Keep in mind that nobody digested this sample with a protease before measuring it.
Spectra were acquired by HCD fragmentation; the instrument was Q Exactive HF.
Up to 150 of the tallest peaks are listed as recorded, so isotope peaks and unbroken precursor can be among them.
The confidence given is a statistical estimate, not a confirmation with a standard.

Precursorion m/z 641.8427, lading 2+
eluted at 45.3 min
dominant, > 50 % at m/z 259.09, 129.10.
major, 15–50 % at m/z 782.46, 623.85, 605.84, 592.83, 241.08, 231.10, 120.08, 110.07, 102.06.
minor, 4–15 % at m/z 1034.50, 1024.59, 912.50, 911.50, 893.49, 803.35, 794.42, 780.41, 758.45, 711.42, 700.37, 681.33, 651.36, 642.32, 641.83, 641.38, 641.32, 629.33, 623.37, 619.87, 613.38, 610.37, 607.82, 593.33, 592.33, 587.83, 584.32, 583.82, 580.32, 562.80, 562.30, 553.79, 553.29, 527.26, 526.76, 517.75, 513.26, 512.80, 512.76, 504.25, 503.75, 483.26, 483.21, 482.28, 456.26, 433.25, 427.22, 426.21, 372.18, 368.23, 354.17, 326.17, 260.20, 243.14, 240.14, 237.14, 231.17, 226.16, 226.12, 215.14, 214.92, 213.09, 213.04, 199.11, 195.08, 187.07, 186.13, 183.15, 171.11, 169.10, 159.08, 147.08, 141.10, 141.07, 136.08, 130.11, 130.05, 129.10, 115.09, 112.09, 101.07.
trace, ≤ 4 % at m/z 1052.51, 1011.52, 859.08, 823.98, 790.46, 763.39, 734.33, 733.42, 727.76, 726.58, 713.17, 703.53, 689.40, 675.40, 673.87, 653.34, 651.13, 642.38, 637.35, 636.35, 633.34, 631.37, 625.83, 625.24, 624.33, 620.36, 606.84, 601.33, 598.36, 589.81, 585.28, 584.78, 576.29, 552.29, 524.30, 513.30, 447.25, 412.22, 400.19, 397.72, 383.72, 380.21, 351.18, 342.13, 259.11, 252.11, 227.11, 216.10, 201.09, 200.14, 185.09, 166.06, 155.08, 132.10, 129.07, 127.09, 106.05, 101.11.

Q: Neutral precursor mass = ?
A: 1281.671 Da; that is (m/z − 1.00728) times 2.

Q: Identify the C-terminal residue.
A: Leucine or isoleucine, L/I.

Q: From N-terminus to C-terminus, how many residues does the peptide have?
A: 11 amino acid residues.

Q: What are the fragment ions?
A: 132.10 = y1 +L; 231.17 = y2 +V; 368.23 = y3 +H; 482.28 = y4 +N; 610.37 = y5 +K; 711.42 = y6 +T; 782.46 = y7 +A; 911.50 = y8 +E; 456.26 = y8^2; 1024.59 = y9 +I; 512.80 = y9^2; 259.09 = b2 +EE; 372.18 = b3 +I; 1052.51 = b9; 526.76 = b9^2; 576.29 = b10^2 +V; 893.49 = y8-18; 447.25 = y8-18^2; 241.08 = b2-18; 354.17 = b3-18; 483.21 = b4-18; 1034.50 = b9-18; 517.75 = b9-18^2; 102.06 = a1; 231.10 = a2; 641.83 = p^2; 351.18 = NHV internal; 380.21 = KNH internal; 101.11 = K immonium; 110.07 = H immonium; 513.30 = y9^2 M+1; 527.26 = b9^2 M+1; 912.50 = y8 M+1

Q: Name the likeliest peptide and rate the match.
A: {"EEIEATKNHVL": "firm"}

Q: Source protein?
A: Large ribosomal subunit protein mL37 (MRPL37, Q9BZE1), residues 243 to 253.

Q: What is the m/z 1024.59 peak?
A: The annotation at m/z 1024.59 is y9, which stands for the last 9 residues (IEATKNHVL), charge 1+.

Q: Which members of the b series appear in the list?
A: b2, b3, b9 and b10.